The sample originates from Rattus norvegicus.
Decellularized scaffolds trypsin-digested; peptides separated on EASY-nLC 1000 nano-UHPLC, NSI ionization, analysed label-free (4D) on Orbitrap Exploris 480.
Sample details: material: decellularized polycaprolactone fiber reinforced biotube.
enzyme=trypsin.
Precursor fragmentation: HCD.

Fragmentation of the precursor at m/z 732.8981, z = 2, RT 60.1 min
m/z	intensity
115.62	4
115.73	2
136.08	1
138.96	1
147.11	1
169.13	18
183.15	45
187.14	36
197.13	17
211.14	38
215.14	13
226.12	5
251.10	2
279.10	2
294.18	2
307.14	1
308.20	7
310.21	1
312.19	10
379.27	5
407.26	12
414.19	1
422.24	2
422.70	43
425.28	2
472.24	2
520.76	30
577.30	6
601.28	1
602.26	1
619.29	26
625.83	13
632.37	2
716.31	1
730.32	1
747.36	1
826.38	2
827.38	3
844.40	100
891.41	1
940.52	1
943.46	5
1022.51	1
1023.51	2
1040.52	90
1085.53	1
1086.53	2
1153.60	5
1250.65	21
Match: TIPLPVPQPNTC[Carbamidomethyl]K (confidence 99%)
Modified residues: carbamidomethylation on C12
Calculated mass: 1463.7806 Da
Error: +0.7 ppm
Share of listed intensity explained: 93%
Cleavage: one end was not made by the enzyme
Ions assigned:
| m/z | ion |
|---|---|
| 147.11 | y(1) |
| 183.15 | IP-28 internal |
| 187.14 | a(2) |
| 197.13 | b(2)-18 |
| 211.14 | IP internal |
| 215.14 | b(2) |
| 226.12 | PQ internal |
| 294.18 | b(3)-18 |
| 307.14 | y(2) |
| 308.20 | PLP internal |
| 310.21 | LPV internal |
| 312.19 | b(3) |
| 407.26 | b(4)-18 |
| 414.19 | y(7)-17^2 |
| 422.24 | PVPQ internal |
| 422.70 | y(7)^2 |
| 425.28 | b(4) |
| 472.24 | y(8)^2 |
| 520.76 | y(9)^2 |
| 577.30 | y(10)^2 |
| 601.28 | y(5)-18 |
| 602.26 | y(5)-17 |
| 619.29 | y(5) |
| 625.83 | y(11)^2 |
| 632.37 | PLPVPQ internal |
| 730.32 | y(6)-17 |
| 826.38 | y(7)-18 |
| 827.38 | y(7)-17 |
| 844.40 | y(7) |
| 943.46 | y(8) |
| 1022.51 | y(9)-18 |
| 1023.51 | y(9)-18 iso1 |
| 1040.52 | y(9) |
| 1153.60 | y(10) |
| 1250.65 | y(11) |